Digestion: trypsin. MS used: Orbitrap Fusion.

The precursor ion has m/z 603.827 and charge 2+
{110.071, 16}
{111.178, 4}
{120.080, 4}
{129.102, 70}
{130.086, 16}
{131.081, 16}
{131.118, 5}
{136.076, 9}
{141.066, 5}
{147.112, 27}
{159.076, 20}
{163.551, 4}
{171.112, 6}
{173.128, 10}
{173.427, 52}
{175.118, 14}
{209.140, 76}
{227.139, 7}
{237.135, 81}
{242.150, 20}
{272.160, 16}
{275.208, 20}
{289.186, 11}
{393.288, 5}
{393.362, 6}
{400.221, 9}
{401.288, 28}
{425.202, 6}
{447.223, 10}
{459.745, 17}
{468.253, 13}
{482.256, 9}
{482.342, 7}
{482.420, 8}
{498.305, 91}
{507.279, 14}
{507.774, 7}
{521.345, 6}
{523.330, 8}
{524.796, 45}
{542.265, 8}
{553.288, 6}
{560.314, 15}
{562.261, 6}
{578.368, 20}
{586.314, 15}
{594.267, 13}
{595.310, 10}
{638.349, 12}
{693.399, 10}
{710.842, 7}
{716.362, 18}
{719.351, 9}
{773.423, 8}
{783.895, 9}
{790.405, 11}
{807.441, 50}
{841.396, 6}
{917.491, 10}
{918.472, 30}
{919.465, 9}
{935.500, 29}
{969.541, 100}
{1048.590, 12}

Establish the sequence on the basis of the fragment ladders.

The precursor's neutral mass is 1205.639 Da, given m/z 603.827 and charge 2+.

The y ladder begins at 19.018 (water plus a proton) and is read from the C-terminus:
y1 147.112: +128.094 = K
y2 275.208: +128.096 = K
y4 521.345: +246.137 = a gap (could be F + V, in either order)
y5 578.368: +57.023 = G
y6 693.399: +115.031 = D
y7 807.441: +114.042 = N
y8 935.500: +128.059 = Q
y9 1048.590: +113.090 = L/I
Remaining mass between the last y ion and MH+: 158.06 = a gap (could be A + S, or G + T, in either order)

Series: b; read from: N-terminus; start: a proton (1.007):
b2 159.076: +158.069 = a gap (could be A + S, or G + T, in either order)
b3 272.160: +113.084 = L/I
b4 400.221: +128.061 = Q

Result: [gap 158.069]LQNDG[gap 246.137]KK, incomplete where a mass is shown. L = Leu or Ile.

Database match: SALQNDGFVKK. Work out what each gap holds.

- SA: calculated 158.069, observed 158.069
- FV: calculated 246.137, observed 246.137
Total: 1205.640 Da calculated, 1205.639 Da from the precursor.

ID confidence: high, 99%
Peaks accounted for: 147.112 [y1] | 275.208 [y2] | 521.345 [y4] | 578.368 [y5] | 693.399 [y6] | 807.441 [y7] | 935.500 [y8] | 468.253 [y8²⁺] | 1048.590 [y9] | 524.796 [y9²⁺] | 560.314 [y10²⁺] | 159.076 [b2] | 272.160 [b3] | 400.221 [b4] | 129.102 [y1-H2O] | 130.086 [y1-NH3] | 790.405 [y7-NH3] | 917.491 [y8-H2O] | 918.472 [y8-NH3] | 459.745 [y8-NH3²⁺] | 141.066 [b2-H2O] | 131.081 [a2] | 595.310 [parent-NH3²⁺] | 120.080 [immonium F]